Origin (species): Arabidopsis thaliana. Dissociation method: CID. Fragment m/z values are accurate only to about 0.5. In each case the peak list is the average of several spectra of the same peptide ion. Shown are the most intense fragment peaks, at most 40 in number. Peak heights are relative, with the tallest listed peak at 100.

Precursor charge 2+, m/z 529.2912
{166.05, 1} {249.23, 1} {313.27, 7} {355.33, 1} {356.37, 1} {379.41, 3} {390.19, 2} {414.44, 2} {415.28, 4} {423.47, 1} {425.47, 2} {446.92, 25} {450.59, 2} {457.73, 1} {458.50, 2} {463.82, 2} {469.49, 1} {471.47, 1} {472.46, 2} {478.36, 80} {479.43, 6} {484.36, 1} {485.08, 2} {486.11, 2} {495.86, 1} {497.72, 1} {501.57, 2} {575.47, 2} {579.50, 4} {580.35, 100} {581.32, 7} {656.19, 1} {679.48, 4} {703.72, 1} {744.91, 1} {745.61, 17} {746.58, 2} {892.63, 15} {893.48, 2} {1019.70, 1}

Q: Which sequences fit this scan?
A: IPPAVPGIM(+15.99)F
Confidence in the match: almost certain
Close rivals: none found

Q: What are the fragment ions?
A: 313.27 -> y2 | 580.35 -> y5 | 679.48 -> y6 | 379.41 -> b4 | 478.36 -> b5 | 575.47 -> b6 | 745.61 -> b8 | 892.63 -> b9 | 479.43 -> b5 iso1 | 581.32 -> y5 iso1 | 746.58 -> b8 iso1 | 893.48 -> b9 iso1

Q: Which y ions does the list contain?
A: y2, y5 and y6.

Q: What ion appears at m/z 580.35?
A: Ion: y5. m/z: 580.35. Corresponds to the last 5 residues (PGIMF), charge 1+.

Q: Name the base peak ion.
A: mz=580.35; ion=y5; description=the last 5 residues (PGIMF), charge 1+

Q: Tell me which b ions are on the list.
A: b4, b5, b6, b8 and b9.